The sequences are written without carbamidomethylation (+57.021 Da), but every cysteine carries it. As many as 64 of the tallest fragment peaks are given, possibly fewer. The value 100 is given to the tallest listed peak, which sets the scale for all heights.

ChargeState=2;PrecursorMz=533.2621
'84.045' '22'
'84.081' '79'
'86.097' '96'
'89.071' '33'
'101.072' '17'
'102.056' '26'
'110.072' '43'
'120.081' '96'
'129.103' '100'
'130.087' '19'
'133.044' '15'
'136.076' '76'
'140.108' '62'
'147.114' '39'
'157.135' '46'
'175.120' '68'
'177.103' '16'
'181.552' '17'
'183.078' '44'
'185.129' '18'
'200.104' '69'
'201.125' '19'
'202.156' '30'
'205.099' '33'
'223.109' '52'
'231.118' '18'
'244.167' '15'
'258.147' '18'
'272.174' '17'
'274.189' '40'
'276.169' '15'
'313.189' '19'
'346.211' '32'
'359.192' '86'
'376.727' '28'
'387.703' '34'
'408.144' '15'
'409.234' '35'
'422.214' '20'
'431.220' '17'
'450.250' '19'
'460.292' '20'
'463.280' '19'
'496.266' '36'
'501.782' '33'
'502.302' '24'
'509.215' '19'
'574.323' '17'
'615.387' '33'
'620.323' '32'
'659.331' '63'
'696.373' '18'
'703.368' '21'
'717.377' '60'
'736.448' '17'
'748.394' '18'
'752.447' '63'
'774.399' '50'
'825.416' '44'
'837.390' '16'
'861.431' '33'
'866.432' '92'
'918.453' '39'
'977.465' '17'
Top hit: FGSGPCK[Propionyl]TR (highly likely, 90%)
Molecular formula: C45H72N14O14S; Mass error: +2.2 ppm; Share of listed intensity explained: 27%; Backbone bonds with an ion: 8 of 8; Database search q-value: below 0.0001; Source protein: Adipocyte plasma membrane-associated protein (APMAP, Q9HDC9); Protein positions: 135-143; Protein's organism: Homo sapiens; Residues whose order the peaks leave open: none
Interpreted peaks:
'84.045' '22' = unassigned
'84.081' '79' = unassigned
'86.097' '96' = unassigned
'89.071' '33' = unassigned
'101.072' '17' = unassigned
'102.056' '26' = unassigned
'110.072' '43' = unassigned
'120.081' '96' = immonium F
'129.103' '100' = unassigned
'130.087' '19' = unassigned
'133.044' '15' = immonium C(cam)
'136.076' '76' = unassigned
'140.108' '62' = unassigned
'147.114' '39' = unassigned
'157.135' '46' = unassigned
'175.120' '68' = y1
'177.103' '16' = a2
'181.552' '17' = unassigned
'183.078' '44' = unassigned
'185.129' '18' = unassigned
'200.104' '69' = unassigned
'201.125' '19' = unassigned
'202.156' '30' = unassigned
'205.099' '33' = b2
'223.109' '52' = unassigned
'231.118' '18' = unassigned
'244.167' '15' = unassigned
'258.147' '18' = unassigned
'272.174' '17' = unassigned
'274.189' '40' = unassigned
'276.169' '15' = y2
'313.189' '19' = unassigned
'346.211' '32' = unassigned
'359.192' '86' = y5++
'376.727' '28' = unassigned
'387.703' '34' = y6++
'408.144' '15' = unassigned
'409.234' '35' = unassigned
'422.214' '20' = y7-H2O++
'431.220' '17' = y7++
'450.250' '19' = unassigned
'460.292' '20' = y3
'463.280' '19' = unassigned
'496.266' '36' = unassigned
'501.782' '33' = unassigned
'502.302' '24' = unassigned
'509.215' '19' = unassigned
'574.323' '17' = unassigned
'615.387' '33' = unassigned
'620.323' '32' = y4
'659.331' '63' = unassigned
'696.373' '18' = unassigned
'703.368' '21' = unassigned
'717.377' '60' = y5
'736.448' '17' = unassigned
'748.394' '18' = unassigned
'752.447' '63' = unassigned
'774.399' '50' = y6
'825.416' '44' = unassigned
'837.390' '16' = unassigned
'861.431' '33' = y7
'866.432' '92' = unassigned
'918.453' '39' = y8
'977.465' '17' = unassigned

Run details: The study's record names Escherichia coli and Homo sapiens. Experimental condition: strain: A549; material: cells; treatment: 4% formaldehyde fixation; dose: 1 mM labeling reagent; time: 30 min labeling; medium: Ham's F-12K with 10% FBS. The protease here was trypsin. Acquired on Orbitrap Eclipse with HCD.